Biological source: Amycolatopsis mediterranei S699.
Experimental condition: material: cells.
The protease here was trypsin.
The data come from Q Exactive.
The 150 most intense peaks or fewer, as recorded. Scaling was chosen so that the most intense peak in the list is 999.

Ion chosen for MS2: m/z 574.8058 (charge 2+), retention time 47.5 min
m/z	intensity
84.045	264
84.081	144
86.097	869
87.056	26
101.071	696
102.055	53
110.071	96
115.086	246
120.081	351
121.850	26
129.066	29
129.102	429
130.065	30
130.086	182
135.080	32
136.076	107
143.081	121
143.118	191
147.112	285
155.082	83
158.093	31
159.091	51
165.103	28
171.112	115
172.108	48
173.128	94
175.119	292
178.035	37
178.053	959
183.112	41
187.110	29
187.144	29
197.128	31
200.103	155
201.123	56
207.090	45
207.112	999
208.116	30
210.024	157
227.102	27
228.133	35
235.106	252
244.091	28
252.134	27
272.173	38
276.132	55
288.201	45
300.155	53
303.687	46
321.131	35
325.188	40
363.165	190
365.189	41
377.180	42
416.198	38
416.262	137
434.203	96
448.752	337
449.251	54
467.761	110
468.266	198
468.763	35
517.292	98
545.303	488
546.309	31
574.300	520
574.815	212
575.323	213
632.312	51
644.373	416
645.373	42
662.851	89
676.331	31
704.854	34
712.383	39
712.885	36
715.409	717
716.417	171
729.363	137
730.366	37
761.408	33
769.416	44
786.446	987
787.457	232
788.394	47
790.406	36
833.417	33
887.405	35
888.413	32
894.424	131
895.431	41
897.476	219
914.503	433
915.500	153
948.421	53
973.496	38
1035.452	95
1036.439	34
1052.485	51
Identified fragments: [(175.119, "y1+ +R"), (288.201, "y2+ +L"), (416.262, "y3+ +Q"), (545.303, "y4+ +E"), (644.373, "y5+ +V"), (715.409, "y6+ +A"), (786.446, "y7+ +A"), (914.503, "y8+ +Q"), (235.106, "b2+ +SF"), (363.165, "b3+ +Q"), (434.203, "b4+ +A"), (158.093, "y1-NH3+"), (769.416, "y7-NH3+"), (897.476, "y8-NH3+"), (448.752, "y8-H2O++"), (207.112, "a2+"), (115.086, "int. AA-CO"), (143.081, "int. AA"), (143.118, "int. AV-CO"), (171.112, "int. AV"), (172.108, "int. QA-CO"), (200.103, "int. QA"), (276.132, "int. FQ"), (300.155, "int. AVE"), (84.045, "E-H2O immonium"), (86.097, "L/I immonium"), (101.071, "Q immonium"), (102.055, "E immonium"), (120.081, "F immonium"), (208.116, "a2+ 13C"), (449.251, "y8-H2O++ 13C"), (546.309, "y4+ 13C"), (645.373, "y5+ 13C"), (716.417, "y6+ 13C"), (915.500, "y8+ 13C")]
Likeliest peptide: SFQAAVEQLR
Confidence: very strong
Modifications: none
Precursor error: -1.3 ppm
Backbone bonds with an ion: 8 of 9
Protein match: Glutamyl-tRNA(Gln) amidotransferase subunit A (gatA, A0A9R0NT75)
Position in protein: 285-294
Species: Amycolatopsis mediterranei
Observed mass: 1147.597 Da
Residues the ladder does not order: S1-F2